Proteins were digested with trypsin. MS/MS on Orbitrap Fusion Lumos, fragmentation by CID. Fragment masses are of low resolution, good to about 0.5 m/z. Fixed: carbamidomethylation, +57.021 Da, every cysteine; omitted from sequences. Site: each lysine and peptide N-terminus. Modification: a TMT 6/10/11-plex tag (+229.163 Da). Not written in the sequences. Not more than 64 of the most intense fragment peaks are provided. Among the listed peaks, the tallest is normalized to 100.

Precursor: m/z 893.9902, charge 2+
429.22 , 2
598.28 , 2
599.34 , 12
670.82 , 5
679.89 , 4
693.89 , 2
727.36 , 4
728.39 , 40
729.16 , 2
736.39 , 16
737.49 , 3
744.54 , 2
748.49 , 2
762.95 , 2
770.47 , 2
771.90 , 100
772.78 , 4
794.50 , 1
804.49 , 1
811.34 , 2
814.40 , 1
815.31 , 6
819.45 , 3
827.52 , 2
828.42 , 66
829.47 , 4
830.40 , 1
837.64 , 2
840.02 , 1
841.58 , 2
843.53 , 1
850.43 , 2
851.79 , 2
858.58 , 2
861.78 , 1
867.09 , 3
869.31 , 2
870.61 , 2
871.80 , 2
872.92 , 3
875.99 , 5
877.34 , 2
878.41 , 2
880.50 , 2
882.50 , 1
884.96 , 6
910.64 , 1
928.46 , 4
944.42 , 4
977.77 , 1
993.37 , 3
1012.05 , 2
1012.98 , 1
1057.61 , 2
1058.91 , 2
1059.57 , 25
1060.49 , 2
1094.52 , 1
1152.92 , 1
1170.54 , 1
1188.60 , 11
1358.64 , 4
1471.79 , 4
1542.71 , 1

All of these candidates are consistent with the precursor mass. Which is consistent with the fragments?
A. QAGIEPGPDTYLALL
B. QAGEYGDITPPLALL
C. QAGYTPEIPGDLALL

QAGIEPGPDTYLALL, candidate A.

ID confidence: 98%
Peak annotations: 728.39 is b5; 1059.57 is y10; 599.34 is b4; 1188.60 is y11; 884.96 is precursor-H2O++; 1471.79 is b12; 944.42 is y9-H2O; 1060.49 is y10 isotope; 1094.52 is b9; 882.50 is b7